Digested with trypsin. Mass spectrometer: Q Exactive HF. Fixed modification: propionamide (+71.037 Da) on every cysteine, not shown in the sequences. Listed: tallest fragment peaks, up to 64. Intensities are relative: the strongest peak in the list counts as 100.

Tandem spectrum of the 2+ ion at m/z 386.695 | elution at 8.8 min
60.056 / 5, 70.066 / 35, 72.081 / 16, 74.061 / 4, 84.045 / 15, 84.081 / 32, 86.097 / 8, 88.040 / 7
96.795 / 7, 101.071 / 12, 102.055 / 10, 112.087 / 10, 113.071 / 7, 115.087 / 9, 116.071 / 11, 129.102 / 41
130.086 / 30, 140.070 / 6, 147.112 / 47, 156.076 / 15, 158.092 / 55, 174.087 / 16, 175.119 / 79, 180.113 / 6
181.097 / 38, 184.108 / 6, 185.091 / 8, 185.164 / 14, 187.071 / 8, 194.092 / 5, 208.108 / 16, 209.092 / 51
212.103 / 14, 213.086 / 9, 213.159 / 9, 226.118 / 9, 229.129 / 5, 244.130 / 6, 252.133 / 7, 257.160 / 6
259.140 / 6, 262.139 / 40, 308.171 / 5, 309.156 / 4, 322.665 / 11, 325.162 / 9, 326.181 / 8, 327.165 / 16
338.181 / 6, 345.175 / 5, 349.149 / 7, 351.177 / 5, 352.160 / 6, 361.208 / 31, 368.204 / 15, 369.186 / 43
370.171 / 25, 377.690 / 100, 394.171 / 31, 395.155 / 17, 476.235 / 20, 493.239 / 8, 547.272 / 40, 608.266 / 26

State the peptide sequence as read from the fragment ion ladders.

In neutral form, the 2+ precursor at m/z 386.695 has a mass of 771.375 Da.

y ladder, read from the C-terminal end, beginning with water plus a proton (19.018):
y1 147.112: +128.094 = K
y2 262.139: +115.027 = D
y3 361.208: +99.069 = V
y4 476.235: +115.027 = D
y5 547.272: +71.037 = A
Beyond the last y ion, up to the whole peptide (MH+): 225.11 = a gap that could be P + Q

That gives <gap 225.11>ADVDK; these steps do not settle the rest.

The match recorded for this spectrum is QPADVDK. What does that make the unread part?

225.11: QP, 225.111 by calculation
The whole peptide comes to 771.376 Da, against 771.375 measured.

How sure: very high
Marked peaks:
| m/z | ion |
|---|---|
| 377.690 | prec-H2O^2 |
| 209.092 | b2-NH3 |
| 147.112 | y1 |
| 129.102 | y1-H2O |
| 262.139 | y2 |
| 547.272 | y5 |
| 70.066 | Imm-P |
| 84.081 | Imm-K-NH3 |
| 394.171 | b4-H2O |
| 361.208 | y3 |
| 130.086 | y1-NH3 |
| 608.266 | b6-H2O |
| 476.235 | y4 |
| 395.155 | b4-NH3 |
| 208.108 | b2-H2O |
| 72.081 | Imm-V |
| 84.045 | Imm-Q-NH3 |
| 101.071 | a1 |
| 322.665 | y6^2 |
| 226.118 | b2 |
| 493.239 | b5-H2O |
| 187.071 | AD internal |
| 88.040 | Imm-D |
| 244.130 | y2-H2O |